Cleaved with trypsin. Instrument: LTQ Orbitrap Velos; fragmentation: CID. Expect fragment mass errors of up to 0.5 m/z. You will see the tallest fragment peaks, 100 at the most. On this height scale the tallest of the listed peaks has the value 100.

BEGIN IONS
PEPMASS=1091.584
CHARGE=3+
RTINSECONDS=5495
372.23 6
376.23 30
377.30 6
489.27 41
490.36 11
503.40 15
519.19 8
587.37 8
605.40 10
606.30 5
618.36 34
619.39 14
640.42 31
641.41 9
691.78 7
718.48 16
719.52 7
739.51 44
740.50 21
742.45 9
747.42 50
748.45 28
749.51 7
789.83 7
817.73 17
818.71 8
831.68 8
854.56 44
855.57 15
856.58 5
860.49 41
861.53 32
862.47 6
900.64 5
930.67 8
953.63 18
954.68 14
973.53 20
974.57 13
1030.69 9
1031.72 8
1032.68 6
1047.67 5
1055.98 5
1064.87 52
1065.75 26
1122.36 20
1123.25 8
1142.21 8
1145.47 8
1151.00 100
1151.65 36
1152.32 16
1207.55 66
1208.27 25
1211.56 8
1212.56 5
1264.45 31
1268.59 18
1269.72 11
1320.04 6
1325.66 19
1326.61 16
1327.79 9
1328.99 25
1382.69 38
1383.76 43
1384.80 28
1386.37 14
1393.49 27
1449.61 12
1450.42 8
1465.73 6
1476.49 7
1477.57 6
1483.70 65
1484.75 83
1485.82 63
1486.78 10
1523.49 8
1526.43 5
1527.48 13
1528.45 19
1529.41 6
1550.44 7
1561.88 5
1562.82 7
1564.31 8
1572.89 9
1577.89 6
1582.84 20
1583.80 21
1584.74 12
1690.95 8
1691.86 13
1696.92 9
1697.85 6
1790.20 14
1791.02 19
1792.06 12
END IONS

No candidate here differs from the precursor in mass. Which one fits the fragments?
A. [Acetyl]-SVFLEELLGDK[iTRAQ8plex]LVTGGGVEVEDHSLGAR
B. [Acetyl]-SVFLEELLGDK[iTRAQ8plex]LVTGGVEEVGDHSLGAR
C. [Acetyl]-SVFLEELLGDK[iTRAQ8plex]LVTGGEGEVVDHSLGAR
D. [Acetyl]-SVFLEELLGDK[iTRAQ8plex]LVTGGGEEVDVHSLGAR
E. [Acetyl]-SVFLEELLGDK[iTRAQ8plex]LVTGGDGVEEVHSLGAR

It is D, [Acetyl]-SVFLEELLGDK[iTRAQ8plex]LVTGGGEEVDVHSLGAR. The b and y ions that match come to 32 for A, 29 for B, 31 for C, 34 for D and 30 for E.

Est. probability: 0.99
Explained peaks: 1151.00 [y20++], 1207.55 [y21++], 1483.70 [y15], 1064.87 [y18++], 747.42 [b6], 739.51 [y7], 854.56 [y8], 1383.76 [y24-H2O++], 489.27 [b4], 860.49 [b7], 1382.69 [y14], 1151.65 [b19-H2O++], 618.36 [b5], 640.42 [y6], 376.23 [b3], 748.45 [b6 13C], 740.50 [y7 13C], 1583.80 [y16 13C], 973.53 [b8], 1122.36 [y19++], 1582.84 [y16], 1325.66 [y13], 953.63 [y9], 1268.59 [y12], 1326.61 [y13 13C], 503.40 [y5], 855.57 [y8 13C], 619.39 [b5 13C], 954.68 [y9 13C], 1790.20 [b13], 1449.61 [y25++], 490.36 [b4 13C], 1269.72 [y12 13C], 641.41 [y6 13C], 742.45 [y15++], 1030.69 [b9], 1690.95 [b12], 1145.47 [b10], 1211.56 [y11], 691.78 [y14++], 377.30 [b3 13C], 1577.89 [b11], 1465.73 [y15-H2O], 1212.56 [y11 13C]